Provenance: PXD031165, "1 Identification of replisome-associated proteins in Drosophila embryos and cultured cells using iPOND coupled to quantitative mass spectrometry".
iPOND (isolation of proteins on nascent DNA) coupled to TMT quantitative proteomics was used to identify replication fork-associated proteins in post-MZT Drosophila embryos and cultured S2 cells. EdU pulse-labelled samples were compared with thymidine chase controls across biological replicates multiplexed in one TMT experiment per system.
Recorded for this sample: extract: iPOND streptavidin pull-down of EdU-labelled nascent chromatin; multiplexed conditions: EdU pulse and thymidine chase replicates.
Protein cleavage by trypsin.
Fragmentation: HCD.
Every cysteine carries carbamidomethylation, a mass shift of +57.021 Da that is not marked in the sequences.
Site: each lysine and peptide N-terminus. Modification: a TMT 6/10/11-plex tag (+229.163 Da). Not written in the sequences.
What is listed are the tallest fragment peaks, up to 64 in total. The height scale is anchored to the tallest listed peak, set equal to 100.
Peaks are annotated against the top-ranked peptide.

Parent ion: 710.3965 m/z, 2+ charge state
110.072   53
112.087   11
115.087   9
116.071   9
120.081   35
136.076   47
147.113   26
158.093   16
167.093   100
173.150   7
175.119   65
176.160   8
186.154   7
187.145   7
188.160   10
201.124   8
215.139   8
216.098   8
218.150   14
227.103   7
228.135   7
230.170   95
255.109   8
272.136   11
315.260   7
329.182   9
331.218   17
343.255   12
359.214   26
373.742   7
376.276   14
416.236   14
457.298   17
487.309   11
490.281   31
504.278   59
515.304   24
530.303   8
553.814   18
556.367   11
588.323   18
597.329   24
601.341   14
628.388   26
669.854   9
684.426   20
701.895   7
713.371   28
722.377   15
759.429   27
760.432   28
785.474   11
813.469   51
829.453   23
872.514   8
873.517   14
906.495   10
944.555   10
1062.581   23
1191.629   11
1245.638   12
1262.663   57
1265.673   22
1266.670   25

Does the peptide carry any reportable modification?
No modifications to list.

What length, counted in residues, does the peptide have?
11 residues.

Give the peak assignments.
y1 +R	175.119
b1 +E	359.214
b2 +G	416.236
b3 +V	515.304
b4 +L	628.388
b5 +M	759.429
b6 +L	872.514
y1-NH3	158.093
y2-NH3	272.136
a1	331.218
a3	487.309
imm(R-NH3)	112.087
intact tag	230.170

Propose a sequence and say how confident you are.
EGVLMLASTNR
Match confidence: very high, 99%

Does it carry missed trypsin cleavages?
No, none.